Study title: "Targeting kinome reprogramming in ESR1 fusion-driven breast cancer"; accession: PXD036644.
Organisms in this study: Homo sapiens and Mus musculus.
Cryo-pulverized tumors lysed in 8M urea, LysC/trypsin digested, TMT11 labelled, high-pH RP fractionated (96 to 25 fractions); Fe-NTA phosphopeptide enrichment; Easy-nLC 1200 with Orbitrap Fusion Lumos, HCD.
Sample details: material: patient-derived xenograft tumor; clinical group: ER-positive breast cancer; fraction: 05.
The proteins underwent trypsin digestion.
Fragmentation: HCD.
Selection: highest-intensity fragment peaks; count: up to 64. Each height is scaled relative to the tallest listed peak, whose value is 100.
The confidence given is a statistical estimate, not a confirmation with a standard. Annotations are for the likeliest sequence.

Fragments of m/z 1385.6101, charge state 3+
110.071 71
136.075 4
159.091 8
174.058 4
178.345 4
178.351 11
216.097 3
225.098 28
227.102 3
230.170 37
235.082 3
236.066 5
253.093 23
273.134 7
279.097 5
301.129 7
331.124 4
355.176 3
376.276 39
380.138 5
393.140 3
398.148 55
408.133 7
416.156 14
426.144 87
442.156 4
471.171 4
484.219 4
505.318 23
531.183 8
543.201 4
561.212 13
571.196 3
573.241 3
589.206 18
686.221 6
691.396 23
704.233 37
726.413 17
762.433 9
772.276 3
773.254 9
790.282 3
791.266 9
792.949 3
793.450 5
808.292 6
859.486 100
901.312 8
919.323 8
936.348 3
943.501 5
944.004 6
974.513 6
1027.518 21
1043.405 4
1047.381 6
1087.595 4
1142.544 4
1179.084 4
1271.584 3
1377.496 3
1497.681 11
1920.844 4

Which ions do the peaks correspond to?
[(859.486, "y5"), (426.144, "b3"), (110.071, "H immonium"), (398.148, "a3"), (376.276, "y1"), (704.233, "b5"), (230.170, "intact tag"), (225.098, "int DH-28"), (691.396, "y3"), (253.093, "int DH"), (505.318, "y2"), (589.206, "b4"), (416.156, "int DHY"), (561.212, "a4"), (773.254, "b6-18"), (791.266, "b6"), (762.433, "y4"), (159.091, "W immonium"), (901.312, "b7-18"), (919.323, "b7"), (531.183, "int DHYD"), (301.129, "int HY"), (273.134, "int HY-28"), (408.133, "b3-18"), (974.513, "y6"), (944.004, "y13^2+i"), (1047.381, "b8"), (686.221, "b5-18"), (793.450, "y11^2+i"), (279.097, "int YD"), (943.501, "y13^2"), (331.124, "int DSQ"), (471.171, "int PEED"), (136.075, "Y immonium"), (1087.595, "y7"), (174.058, "b1"), (484.219, "int PAWE"), (792.949, "y11^2"), (355.176, "int PAW"), (393.140, "int NDY"), (227.102, "int PE"), (216.097, "int SQ"), (573.241, "int DWDR"), (772.276, "int PEEDWD"), (1377.496, "b11"), (571.196, "b4-18")]

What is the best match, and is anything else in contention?
[Acetyl]-MDHYDSQQTNDYMQPEEDWDRDLLLDPAWEK[TMT6plex] (prob. 0.99)

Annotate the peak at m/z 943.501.
m/z 943.501, ion y13^2, the last 13 residues (WDRDLLLDPAWEK), charge 2+.